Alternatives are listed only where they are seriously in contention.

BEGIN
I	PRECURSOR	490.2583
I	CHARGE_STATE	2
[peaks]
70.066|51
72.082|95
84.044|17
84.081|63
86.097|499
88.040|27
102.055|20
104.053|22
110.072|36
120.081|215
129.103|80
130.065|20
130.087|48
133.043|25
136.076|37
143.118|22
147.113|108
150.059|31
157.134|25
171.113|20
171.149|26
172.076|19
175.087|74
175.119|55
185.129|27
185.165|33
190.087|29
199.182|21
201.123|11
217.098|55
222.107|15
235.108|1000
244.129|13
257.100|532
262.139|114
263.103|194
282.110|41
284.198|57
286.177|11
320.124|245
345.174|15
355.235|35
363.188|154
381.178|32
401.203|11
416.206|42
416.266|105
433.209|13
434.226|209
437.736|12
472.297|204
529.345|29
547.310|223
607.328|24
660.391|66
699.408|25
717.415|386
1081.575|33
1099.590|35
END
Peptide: DFGLIATDK, confident
Theoretical neutral mass: 978.5022 Da; Share of listed intensity explained: 69%; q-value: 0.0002; Organism: Sordaria macrospora; Neutral mass: 978.502 Da; Order not shown by the fragments: D1-F2
Annotation: 84.081 = Imm-K-NH3; 86.097 = Imm-L/I; 88.040 = a1; 120.081 = Imm-F; 129.103 = y1-H2O; 130.087 = y1-NH3; 143.118 = internal GL-CO; 147.113 = y1; 157.134 = internal IA-CO; 171.113 = internal GL; 185.129 = internal IA; 235.108 = a2; 244.129 = y2-H2O; 262.139 = y2; 263.103 = b2; 284.198 = internal GLI; 286.177 = internal IAT; 320.124 = b3; 345.174 = y3-H2O; 355.235 = internal GLIA; 363.188 = y3; 401.203 = internal IATD; 433.209 = b4; 434.226 = y4; 547.310 = y5; 660.391 = y6; 699.408 = y7-H2O; 717.415 = y7

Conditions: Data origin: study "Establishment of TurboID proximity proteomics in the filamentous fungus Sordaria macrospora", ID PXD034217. Sample organism: Sordaria macrospora. Conditions of this sample: material: mycelium; medium: Sordaria Westergaard's medium with 50 nM biotin and 40 mg/L arginine; time: 4 days growth; treatment: biotin boost 10 µM, 30 min; extract: biotin affinity purification (Strep-Tactin). The digesting enzyme was trypsin. These spectra were measured on Q Exactive HF. Peaks come from MaxQuant's processed lists, in which most multiply charged fragments are given as 1+.